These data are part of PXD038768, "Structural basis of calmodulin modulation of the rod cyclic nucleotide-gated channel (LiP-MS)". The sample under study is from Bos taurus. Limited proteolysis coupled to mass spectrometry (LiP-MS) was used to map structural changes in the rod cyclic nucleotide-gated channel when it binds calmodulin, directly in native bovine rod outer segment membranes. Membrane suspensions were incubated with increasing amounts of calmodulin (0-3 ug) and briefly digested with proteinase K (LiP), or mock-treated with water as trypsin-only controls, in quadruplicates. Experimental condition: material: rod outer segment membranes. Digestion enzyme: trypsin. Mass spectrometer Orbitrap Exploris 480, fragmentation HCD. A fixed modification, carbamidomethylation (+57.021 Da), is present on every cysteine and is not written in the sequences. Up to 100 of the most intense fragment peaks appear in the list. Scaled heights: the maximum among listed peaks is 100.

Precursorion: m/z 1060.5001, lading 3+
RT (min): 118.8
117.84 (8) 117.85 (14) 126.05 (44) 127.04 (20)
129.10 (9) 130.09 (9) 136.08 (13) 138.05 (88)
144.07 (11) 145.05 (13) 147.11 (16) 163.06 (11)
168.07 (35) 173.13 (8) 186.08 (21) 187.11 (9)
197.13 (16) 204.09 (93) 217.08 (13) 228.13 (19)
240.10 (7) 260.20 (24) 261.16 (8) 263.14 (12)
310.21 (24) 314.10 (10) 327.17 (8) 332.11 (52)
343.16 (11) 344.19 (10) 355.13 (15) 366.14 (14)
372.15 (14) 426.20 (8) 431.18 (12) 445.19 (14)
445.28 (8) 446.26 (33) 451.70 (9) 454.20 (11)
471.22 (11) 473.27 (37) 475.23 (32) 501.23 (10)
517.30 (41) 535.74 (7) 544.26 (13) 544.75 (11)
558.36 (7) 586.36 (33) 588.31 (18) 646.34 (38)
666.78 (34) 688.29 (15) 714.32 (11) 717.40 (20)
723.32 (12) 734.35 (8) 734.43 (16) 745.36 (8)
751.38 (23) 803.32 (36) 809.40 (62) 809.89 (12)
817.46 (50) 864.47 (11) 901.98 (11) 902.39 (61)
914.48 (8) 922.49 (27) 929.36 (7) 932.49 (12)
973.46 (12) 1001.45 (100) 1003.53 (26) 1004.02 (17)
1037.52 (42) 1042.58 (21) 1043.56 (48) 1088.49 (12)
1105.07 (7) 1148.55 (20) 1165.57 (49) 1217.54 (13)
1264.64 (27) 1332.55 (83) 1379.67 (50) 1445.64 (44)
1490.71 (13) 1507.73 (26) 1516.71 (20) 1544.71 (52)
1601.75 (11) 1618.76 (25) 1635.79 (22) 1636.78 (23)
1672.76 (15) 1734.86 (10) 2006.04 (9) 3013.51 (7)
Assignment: GTREEDDVVSEDLVQQDVQDLYEAGELK (very high)
Theoretical neutral mass: 3178.4790 Da; Intensity explained: 57%; Bonds covered: 21 of 27; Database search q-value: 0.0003; Source protein: Annexin A6 (ANXA6, P79134); Residues: 164-191; Precursor neutral mass: 3178.478 Da
Fragment assignments: y1-H2O+ 129.10 | y1-NH3+ 130.09 | imm. Y 136.08 | y1+ 147.11 | int(VS) 187.11 | int(SE) 217.08 | int(VQ) 228.13 | y2+ 260.20 | int(SED-H2O) 314.10 | int(SED) 332.11 | int(QDV) 343.16 | int(QQD) 372.15 | int(VSED) 431.18 | int(SEDL) 445.19 | y4+ 446.26 | b8++ 451.70 | int(VQQD) 471.22 | b9++ 501.23 | y5+ 517.30 | b10-H2O++ 535.74 | b10++ 544.75 | y6+ 646.34 | b12++ 666.78 | b6+ 688.29 | b13-H2O++ 714.32 | b13++ 723.32 | y13-H2O++ 745.36 | b7+ 803.32 | y7+ 809.40 | y14-NH3++ 809.89 | b8+ 902.39 | y8+ 922.49 | a9+ 973.46 | b9+ 1001.45 | y9+ 1037.52 | b10+ 1088.49 | y10-NH3+ 1148.55 | y10+ 1165.57 | b11+ 1217.54 | y11+ 1264.64 | b12+ 1332.55 | y12+ 1379.67 | b13+ 1445.64 | y13-NH3+ 1490.71 | y13+ 1507.73 | a14+ 1516.71 | b14+ 1544.71 | y14-NH3+ 1618.76 | y14+ 1635.79 | b15+ 1672.76 | y15+ 1734.86